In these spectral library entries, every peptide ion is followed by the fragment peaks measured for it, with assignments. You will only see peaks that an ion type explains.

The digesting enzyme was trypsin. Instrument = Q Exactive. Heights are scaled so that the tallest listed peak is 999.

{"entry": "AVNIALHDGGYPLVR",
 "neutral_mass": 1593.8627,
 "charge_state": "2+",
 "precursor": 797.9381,
 "data": [[110.071, 102, "immonium H"], [143.118, 110, "a2"], [171.112, 138, "b2"], [175.119, 393, "y1"], [285.157, 999, "b3"], [370.248, 162, "y3-NH3"], [398.242, 418, "b4"], [469.282, 335, "b5"], [484.325, 139, "y4"], [507.263, 476, "y9^2"], [712.889, 145, "y13^2"], [713.389, 171, "y13^2 13C"], [761.434, 485, "y7"], [876.455, 671, "y8"], [1013.528, 959, "y9"], [1126.607, 561, "y10"], [1197.639, 552, "y11"]]}
Reliability: 0.99

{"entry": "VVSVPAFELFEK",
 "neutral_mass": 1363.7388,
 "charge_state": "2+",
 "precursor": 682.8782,
 "data": [[120.081, 180, "immonium F"], [129.103, 69, "y1-H2O"], [159.113, 121, "int(VS-CO)"], [169.098, 75, "int(PA)"], [171.150, 759, "a2"], [187.108, 167, "int(VS)"], [199.145, 557, "b2"], [268.166, 690, "b3-H2O"], [286.177, 339, "b3"], [367.235, 151, "b4-H2O"], [423.226, 80, "y3"], [445.210, 160, "int(PAFE)"], [490.760, 242, "y8^2"], [536.310, 109, "y4"], [558.294, 154, "int(PAFEL)"], [665.354, 61, "y5"], [705.364, 89, "int(PAFELF)"], [812.421, 92, "y6"], [883.457, 65, "y7"], [980.512, 999, "y8"], [1166.613, 380, "y10"]]}
Reliability: 0.99

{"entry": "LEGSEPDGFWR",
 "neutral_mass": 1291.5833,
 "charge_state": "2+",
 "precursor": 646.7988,
 "data": [[102.056, 215, "immonium E"], [175.120, 227, "y1"], [215.140, 896, "a2"], [243.135, 577, "b2"], [300.157, 150, "b3"], [389.189, 152, "y6^2"], [565.293, 441, "y4"], [777.371, 999, "y6"], [1050.469, 792, "y9"]]}
Reliability: 0.99

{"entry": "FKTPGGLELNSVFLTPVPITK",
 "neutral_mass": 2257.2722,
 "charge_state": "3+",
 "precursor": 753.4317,
 "data": [[159.113, 71, "int(SV-CO)"], [171.113, 79, "int(GL)"], [187.109, 126, "int(SV)"], [197.129, 75, "int(PV)"], [233.166, 118, "int(FL-CO)"], [248.162, 152, "y2"], [261.160, 107, "int(FL)"], [276.172, 142, "b2"], [312.192, 69, "int(LTP)"], [327.714, 77, "y6^2"], [377.220, 131, "b3"], [454.232, 87, "int(PGGLE)"], [458.299, 999, "y4"], [563.800, 105, "b11-H2O^2"], [654.422, 791, "y6"], [755.470, 575, "y7"], [830.450, 76, "b8"], [868.559, 334, "y8"], [1015.623, 528, "y9"], [1126.587, 79, "b11-H2O"], [1144.604, 87, "b11"], [1243.674, 128, "b12"]]}
Reliability: 0.99

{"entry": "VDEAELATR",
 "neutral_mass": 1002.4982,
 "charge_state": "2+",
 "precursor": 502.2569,
 "data": [[72.082, 999, "immonium V"], [86.097, 313, "immonium L/I"], [88.040, 150, "immonium D"], [102.056, 111, "immonium E"], [175.120, 219, "y1"], [187.108, 243, "a2"], [215.103, 391, "b2"], [276.167, 68, "y2"], [344.148, 80, "b3"], [347.205, 149, "y3"], [460.290, 229, "y4"], [589.332, 281, "y5"], [660.371, 280, "y6"], [789.415, 323, "y7"], [904.443, 349, "y8"]]}
Reliability: 0.98